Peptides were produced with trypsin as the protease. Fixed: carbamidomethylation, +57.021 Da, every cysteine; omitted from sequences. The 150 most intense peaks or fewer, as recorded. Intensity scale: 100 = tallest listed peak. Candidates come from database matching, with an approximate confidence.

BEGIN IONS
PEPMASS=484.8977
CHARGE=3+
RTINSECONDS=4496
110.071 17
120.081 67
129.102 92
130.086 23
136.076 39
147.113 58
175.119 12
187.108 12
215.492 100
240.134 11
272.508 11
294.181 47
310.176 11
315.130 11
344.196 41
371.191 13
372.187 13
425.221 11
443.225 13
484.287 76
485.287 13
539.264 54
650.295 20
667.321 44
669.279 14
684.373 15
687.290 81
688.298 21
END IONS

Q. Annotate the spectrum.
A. 147.11 (y1+ +K); 294.18 (y2+ +F); 425.22 (y3+ +M); 539.26 (y4+ +N); 667.32 (y5+ +Q); 372.19 (b3+ +KNE); 443.23 (b4+ +A); 687.29 (b6+ +ED); 129.10 (y1-H2O+); 130.09 (y1-NH3+); 650.30 (y5-NH3+); 669.28 (b6-H2O+); 344.20 (a3+); 315.13 (int. NEA); 120.08 (immonium F); 688.30 (b6+ isotope)

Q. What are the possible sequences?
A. KNEAEDVQNMFK, confident

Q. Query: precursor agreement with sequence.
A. The computed m/z is 484.8978; the error is therefore -0.1 ppm.

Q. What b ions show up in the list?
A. b3, b4 and b6.